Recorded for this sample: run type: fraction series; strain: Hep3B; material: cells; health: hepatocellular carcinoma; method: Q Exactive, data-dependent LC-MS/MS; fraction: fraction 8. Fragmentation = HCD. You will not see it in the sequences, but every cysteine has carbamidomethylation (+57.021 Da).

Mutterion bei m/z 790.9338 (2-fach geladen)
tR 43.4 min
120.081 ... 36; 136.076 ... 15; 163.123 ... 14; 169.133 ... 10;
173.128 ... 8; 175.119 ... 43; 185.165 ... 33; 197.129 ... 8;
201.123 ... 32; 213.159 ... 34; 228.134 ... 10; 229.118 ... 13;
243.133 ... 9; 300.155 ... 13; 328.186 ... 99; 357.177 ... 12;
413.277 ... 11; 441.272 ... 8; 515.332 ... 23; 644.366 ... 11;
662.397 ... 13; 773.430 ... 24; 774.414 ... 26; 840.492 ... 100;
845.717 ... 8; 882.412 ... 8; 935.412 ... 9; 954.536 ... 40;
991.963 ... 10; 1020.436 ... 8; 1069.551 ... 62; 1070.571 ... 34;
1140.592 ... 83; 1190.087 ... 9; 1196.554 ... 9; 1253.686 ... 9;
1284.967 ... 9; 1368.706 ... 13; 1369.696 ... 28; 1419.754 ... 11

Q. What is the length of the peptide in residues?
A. It has 14 residues.

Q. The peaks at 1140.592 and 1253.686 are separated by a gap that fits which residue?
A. They sit 113.094 apart, and that matches leucine or isoleucine (L/I) (residue mass 113.084).

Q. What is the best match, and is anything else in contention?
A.
- VLDIADNPVENIIR - very high, 99%

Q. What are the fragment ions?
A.
* 169.133 = internal-PV-CO
* 175.119 = y1
* 185.165 = a2
* 197.129 = internal-PV
* 201.123 = internal-LD-CO
* 213.159 = b2
* 228.134 = internal-NI
* 229.118 = internal-LD
* 300.155 = internal-DIA
* 328.186 = b3
* 357.177 = internal-ENI
* 413.277 = a4
* 441.272 = b4
* 515.332 = y4
* 644.366 = y5
* 840.492 = y7
* 954.536 = y8
* 1069.551 = y9
* 1140.592 = y10
* 1253.686 = y11
* 1368.706 = y12

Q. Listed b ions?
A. b2, b3 and b4.

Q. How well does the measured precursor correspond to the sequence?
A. The calculated m/z equals 790.9358; accordingly, the error equals -2.5 ppm.

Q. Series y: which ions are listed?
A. y1, y4, y5, y7, y8, y9, y10, y11 and y12.